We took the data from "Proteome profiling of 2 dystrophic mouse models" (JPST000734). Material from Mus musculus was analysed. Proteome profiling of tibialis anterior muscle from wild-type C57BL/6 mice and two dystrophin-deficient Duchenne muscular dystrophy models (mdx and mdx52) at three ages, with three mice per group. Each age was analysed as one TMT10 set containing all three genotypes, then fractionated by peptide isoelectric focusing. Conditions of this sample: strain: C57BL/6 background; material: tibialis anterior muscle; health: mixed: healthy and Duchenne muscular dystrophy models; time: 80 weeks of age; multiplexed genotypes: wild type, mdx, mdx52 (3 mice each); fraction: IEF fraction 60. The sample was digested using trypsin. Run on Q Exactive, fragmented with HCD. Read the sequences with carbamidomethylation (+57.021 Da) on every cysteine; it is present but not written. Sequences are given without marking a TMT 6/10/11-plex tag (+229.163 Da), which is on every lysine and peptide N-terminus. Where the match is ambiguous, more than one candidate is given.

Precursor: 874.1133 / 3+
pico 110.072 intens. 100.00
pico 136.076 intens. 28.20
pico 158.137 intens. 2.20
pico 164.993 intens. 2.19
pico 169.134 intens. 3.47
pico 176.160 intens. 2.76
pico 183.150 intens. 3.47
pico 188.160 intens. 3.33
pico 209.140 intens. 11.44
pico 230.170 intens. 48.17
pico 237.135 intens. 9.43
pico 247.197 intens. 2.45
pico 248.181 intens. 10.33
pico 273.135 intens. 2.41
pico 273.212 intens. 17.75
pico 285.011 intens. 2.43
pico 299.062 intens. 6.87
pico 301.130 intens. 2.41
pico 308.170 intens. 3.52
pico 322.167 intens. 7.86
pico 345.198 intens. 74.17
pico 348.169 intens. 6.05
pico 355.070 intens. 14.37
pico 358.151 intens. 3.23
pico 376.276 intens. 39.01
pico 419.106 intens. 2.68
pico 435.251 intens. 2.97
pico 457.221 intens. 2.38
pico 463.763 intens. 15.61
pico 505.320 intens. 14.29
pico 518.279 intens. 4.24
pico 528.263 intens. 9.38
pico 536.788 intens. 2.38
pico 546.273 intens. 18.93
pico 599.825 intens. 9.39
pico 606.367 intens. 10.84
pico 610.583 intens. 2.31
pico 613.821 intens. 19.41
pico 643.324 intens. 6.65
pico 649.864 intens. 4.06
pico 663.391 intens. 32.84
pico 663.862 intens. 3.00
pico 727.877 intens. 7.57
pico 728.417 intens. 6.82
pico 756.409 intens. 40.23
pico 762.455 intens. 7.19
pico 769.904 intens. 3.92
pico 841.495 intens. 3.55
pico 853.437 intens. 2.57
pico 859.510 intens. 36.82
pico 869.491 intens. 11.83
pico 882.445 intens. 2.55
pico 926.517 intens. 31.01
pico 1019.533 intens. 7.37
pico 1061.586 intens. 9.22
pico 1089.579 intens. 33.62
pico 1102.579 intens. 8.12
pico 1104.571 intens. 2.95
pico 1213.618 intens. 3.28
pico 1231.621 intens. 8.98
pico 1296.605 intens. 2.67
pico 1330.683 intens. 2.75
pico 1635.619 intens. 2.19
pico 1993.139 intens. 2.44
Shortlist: {"N(+0.98)GGSPIIGYHVEM(+15.99)CPVGTEK": 0.99}
Chemical formula: C108[13C]8H184N26[15N]2O36S2
Calculated mass: 2619.3079 Da
Bonds covered: 16 of 19
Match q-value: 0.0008
Species: Mus musculus
Fragment assignments: y1 +K 376.276 | y2 +E 505.320 | y3 +T 606.367 | y4 +G 663.391 | y5 +V 762.455 | y6 +P 859.510 | y7 +C 1019.533 | b1 +N(+0.98) 345.198 | b4 +GGS 546.273 | b5 +P 643.324 | b6 +I 756.409 | b7 +I 869.491 | b8 +G 926.517 | b9 +Y 1089.579 | b10 2+ +H 613.821 | b12 2+ +VE 727.877 | y6-H2O 841.495 | y8-CH4SO 1102.579 | y9-CH4SO 1231.621 | y10-CH4SO 1330.683 | b4-H2O 528.263 | a4 518.279 | a6 728.417 | a9 1061.586 | HV-CO internal 209.140 | HV internal 237.135 | YH-CO internal 273.135 | YH internal 301.130 | GYH internal 358.151 | GYHV internal 457.221 | imm H 110.072 | imm Y 136.076 | intact tag 230.170